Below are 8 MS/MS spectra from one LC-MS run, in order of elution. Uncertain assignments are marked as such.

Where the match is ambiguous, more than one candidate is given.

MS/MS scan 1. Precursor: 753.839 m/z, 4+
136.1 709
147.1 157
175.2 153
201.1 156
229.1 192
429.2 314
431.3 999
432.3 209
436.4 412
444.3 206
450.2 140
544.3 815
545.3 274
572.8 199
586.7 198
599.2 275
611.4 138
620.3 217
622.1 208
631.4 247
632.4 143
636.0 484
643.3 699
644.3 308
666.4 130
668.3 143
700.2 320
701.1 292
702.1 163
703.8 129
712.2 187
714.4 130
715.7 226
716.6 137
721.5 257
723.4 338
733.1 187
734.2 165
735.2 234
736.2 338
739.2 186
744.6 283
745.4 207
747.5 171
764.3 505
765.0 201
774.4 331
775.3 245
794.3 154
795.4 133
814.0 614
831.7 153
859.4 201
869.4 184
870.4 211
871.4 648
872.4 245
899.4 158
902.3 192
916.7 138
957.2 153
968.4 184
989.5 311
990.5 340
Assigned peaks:
m/z 136.1: imm. Y
m/z 175.2: y1
m/z 431.3: y4
m/z 432.3: y4 isotope
m/z 436.4: y8 2+
m/z 450.2: b8 2+
m/z 544.3: y5
m/z 545.3: y5 isotope
m/z 643.3: y6
m/z 644.3: y6 isotope
m/z 774.4: y7
m/z 871.4: y8
m/z 872.4: y8 isotope
m/z 899.4: b8 or y15 2+
m/z 968.4: b9-H2O
m/z 989.5: b17 2+
Peptide candidates: {"M(ox)GDTHQNVSDNEERFSNYPMVLGAQR isolated at M+1": "90%"}

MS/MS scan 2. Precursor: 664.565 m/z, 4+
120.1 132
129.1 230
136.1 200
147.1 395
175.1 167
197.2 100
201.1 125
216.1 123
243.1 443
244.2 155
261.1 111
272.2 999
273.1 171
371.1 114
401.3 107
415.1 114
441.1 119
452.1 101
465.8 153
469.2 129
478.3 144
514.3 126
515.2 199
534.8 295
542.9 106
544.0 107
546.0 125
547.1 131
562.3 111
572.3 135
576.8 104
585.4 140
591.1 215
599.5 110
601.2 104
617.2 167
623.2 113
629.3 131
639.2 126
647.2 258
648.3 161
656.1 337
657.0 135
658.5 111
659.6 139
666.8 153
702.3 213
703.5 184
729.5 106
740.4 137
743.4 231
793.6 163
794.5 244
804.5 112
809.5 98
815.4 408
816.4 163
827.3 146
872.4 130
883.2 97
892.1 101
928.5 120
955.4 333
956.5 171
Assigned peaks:
m/z 120.1: imm. F
m/z 136.1: imm. Y
m/z 175.1: y1
m/z 261.1: b2-H2O
m/z 272.2: y2
m/z 515.2: y4
m/z 572.3: b5
m/z 666.8: y11 2+
m/z 743.4: y6 or b13 2+
m/z 872.4: y7
m/z 892.1: b16 2+
Peptide candidates: {"YDGVHFSVSDSKYTPVEDLQDPR isolated at M+1": "99%"}

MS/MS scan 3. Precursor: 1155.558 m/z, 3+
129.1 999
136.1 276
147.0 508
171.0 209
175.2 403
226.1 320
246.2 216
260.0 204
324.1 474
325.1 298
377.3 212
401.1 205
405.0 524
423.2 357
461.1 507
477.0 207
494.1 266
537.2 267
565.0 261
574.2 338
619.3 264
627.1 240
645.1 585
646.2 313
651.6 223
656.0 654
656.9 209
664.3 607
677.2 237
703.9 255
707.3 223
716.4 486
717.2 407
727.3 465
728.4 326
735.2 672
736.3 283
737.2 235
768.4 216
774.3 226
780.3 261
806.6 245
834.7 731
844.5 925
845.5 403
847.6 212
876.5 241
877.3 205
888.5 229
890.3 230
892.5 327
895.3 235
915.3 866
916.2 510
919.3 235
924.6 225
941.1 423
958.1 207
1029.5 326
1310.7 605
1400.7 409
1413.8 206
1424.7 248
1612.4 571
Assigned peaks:
m/z 136.1: imm. Y
m/z 175.2: y1
m/z 246.2: y2
m/z 405.0: b3
m/z 461.1: y4
m/z 537.2: a4
m/z 565.0: b4
m/z 574.2: y5
m/z 627.1: y6-H2O
m/z 645.1: y6
m/z 646.2: y6 isotope
m/z 656.0: y13 2+
m/z 664.3: b5
m/z 707.3: a6
m/z 716.4: y7
m/z 735.2: b6
m/z 736.3: b6 isotope
m/z 834.7: y16 2+
m/z 844.5: y8
m/z 845.5: y8 isotope
m/z 890.3: b15-NH3 2+ or b15-H2O 2+
m/z 895.3: b7
m/z 915.3: y9
m/z 916.2: y9 isotope
m/z 941.1: y18 2+
m/z 1029.5: y10
m/z 1310.7: y13 or b23 2+
m/z 1400.7: y26 2+
m/z 1424.7: y14
Peptide candidates: {"KIYC(cam)VAC(cam)QELDSDVDKDNPALNAQAALSQAR isolated at M+1": "90%"}

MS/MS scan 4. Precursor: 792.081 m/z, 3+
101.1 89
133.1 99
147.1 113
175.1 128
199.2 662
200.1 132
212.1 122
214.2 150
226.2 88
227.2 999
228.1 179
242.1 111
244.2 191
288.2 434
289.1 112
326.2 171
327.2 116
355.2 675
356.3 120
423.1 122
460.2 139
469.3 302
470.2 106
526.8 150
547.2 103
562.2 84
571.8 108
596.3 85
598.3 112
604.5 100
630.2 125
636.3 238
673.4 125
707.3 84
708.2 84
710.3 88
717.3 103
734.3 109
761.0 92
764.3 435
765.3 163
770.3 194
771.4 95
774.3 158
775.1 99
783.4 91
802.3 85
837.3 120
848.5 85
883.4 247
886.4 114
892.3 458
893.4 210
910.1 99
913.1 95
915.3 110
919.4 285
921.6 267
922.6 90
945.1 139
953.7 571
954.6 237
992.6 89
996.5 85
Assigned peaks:
m/z 175.1: y1
m/z 199.2: a2
m/z 227.2: b2
m/z 288.2: y2
m/z 326.2: b3
m/z 460.2: y4
m/z 526.8: y9 2+
m/z 547.2: y5
m/z 707.3: y6
m/z 761.0: y13 2+
m/z 764.3: y7
m/z 765.3: y7 isotope
m/z 892.3: y8
m/z 893.4: y8 isotope
m/z 919.4: y16 2+
Peptide candidates: {"IIVPNKTSLELLC(cam)QGC(cam)SGDIR isolated at M+1": "99%"}

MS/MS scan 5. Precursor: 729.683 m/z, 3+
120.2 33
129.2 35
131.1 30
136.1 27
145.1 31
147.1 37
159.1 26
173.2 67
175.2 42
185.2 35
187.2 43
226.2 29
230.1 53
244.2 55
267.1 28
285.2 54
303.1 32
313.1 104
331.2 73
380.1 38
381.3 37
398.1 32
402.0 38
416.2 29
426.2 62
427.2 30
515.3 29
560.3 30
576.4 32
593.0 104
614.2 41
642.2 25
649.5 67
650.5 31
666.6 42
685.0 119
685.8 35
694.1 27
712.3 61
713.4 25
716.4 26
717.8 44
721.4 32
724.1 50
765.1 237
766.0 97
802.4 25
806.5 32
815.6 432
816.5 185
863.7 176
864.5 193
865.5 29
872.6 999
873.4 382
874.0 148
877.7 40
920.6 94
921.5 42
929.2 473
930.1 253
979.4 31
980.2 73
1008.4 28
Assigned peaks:
m/z 136.1: imm. Y
m/z 145.1: a2
m/z 173.2: b2
m/z 175.2: y1
m/z 230.1: b3
m/z 313.1: b4-H2O
m/z 331.2: b4
m/z 426.2: b5-H2O
m/z 593.0: y9 2+
m/z 649.5: y10 2+
m/z 685.0: y11 2+
m/z 765.1: y12 2+
m/z 802.4: b8-NH3
m/z 815.6: y13 2+
m/z 863.7: y14-H2O 2+
m/z 872.6: y14 2+
m/z 929.2: y15 2+
Peptide candidates: {"N(deam)GGTLNTC(cam)ALRPMYIYGER": "95%"}

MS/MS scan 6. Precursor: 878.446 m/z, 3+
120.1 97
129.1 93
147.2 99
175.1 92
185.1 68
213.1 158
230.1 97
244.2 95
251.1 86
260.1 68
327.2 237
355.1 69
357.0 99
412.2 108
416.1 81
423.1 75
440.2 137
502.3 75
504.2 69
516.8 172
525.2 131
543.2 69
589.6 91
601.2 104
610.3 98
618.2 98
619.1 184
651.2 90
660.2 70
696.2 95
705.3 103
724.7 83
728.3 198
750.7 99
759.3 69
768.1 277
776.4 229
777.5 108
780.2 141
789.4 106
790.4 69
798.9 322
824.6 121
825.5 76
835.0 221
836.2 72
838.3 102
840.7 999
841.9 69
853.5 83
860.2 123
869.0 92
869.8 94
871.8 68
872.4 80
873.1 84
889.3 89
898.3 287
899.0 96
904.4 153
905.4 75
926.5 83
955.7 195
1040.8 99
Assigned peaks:
m/z 120.1: imm. F
m/z 175.1: y1
m/z 244.2: y2-H2O
m/z 412.2: a4
m/z 423.1: b4-NH3
m/z 440.2: b4
m/z 504.2: y4
m/z 516.8: y9 2+
m/z 601.2: y5-NH3
m/z 610.3: b6
m/z 618.2: y5
m/z 705.3: y6
m/z 768.1: y15 2+
m/z 776.4: y7
m/z 777.5: y7 isotope
m/z 824.6: y16 2+
m/z 838.3: b8
m/z 840.7: y24 3+
m/z 872.4: p-H2O 3+
m/z 898.3: y17 2+
m/z 904.4: y8
m/z 905.4: y8 isotope
m/z 955.7: y18 2+ or b19-H2O 2+
m/z 1040.8: y20 2+
Peptide candidates: {"IPDNLGLDFISGGVSDKQASNELSR isolated at M+1": "99%"}

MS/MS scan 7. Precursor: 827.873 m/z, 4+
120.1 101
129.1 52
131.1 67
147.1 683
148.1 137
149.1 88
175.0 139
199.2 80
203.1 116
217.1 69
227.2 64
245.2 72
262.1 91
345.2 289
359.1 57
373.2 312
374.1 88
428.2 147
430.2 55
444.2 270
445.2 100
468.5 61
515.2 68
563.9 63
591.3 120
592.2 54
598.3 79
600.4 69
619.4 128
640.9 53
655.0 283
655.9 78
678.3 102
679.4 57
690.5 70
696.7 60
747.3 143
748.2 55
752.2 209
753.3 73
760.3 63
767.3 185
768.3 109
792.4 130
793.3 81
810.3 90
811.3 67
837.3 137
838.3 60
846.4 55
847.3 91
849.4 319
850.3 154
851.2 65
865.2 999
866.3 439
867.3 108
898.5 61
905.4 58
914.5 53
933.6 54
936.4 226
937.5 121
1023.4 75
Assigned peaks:
m/z 120.1: imm. F
m/z 129.1: a1
m/z 175.0: y1
m/z 345.2: y3
m/z 359.1: b3
m/z 428.2: b4-H3PO4
m/z 444.2: y4
m/z 445.2: y4 isotope
m/z 591.3: y5
m/z 592.2: y5 isotope
m/z 619.4: b10 2+
m/z 655.0: b11 2+
m/z 678.3: y6
m/z 679.4: y6 isotope
m/z 752.2: b6
m/z 753.3: b6 isotope
m/z 767.3: b7-H3PO4
m/z 768.3: b7-H3PO4 isotope
m/z 792.4: y7
m/z 793.3: y7 isotope
m/z 837.3: a7
m/z 847.3: b7-H2O or b16-H2O 2+
m/z 849.4: y8
m/z 850.3: y8 isotope
m/z 865.2: b7
m/z 866.3: b7 isotope
m/z 936.4: y9
m/z 937.5: y9 isotope
m/z 1023.4: y10
Peptide candidates: {"RSDS(ph)PEIPFQAATGSSDGLDSSSSGNSFVGLR": "95%"}

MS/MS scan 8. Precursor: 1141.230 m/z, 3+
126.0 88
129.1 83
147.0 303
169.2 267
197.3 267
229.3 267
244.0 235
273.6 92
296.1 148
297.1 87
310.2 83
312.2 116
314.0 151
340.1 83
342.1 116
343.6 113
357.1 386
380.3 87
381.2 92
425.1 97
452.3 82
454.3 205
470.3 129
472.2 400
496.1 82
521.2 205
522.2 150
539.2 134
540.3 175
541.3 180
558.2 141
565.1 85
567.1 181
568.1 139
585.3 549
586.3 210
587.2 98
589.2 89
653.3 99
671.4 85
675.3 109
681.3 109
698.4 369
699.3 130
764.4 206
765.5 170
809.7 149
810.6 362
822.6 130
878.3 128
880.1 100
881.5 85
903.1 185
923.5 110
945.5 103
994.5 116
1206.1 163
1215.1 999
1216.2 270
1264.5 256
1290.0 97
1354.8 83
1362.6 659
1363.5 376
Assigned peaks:
m/z 129.1: y1-H2O
m/z 147.0: y1
m/z 244.0: b3
m/z 357.1: b4
m/z 472.2: b5
m/z 521.2: y5
m/z 585.3: b6
m/z 586.3: b6 isotope
m/z 698.4: b7
m/z 699.3: b7 isotope
m/z 764.4: y7
m/z 810.6: y23 3+
m/z 994.5: y9
m/z 1215.1: y23 2+ or b24 2+
m/z 1264.5: y24 2+
m/z 1362.6: y26 2+
Peptide candidates: {"DAGLDLLPVVPPAN(deam)GVEGVRVDQDDDQDSSSLK": "75%", "DAGLDLLPVVPPANGVEGVRVDQDDDQDSSSLK isolated at M+1": "5%"}

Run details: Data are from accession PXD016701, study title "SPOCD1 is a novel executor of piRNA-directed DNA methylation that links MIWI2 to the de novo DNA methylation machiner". Organism(s): Mus musculus. Conditions of this sample: material: foetal testis; time: embryonic day 16.5; genotype: Spocd1 HA-tagged (Spocd1HA/+); treatment: benzonase; extract: anti-HA immunoprecipitation. The digestion used trypsin. Acquisition details: instrument Orbitrap Fusion Lumos, fragmentation HCD. The fragment scans are low resolution (about ±0.5 m/z).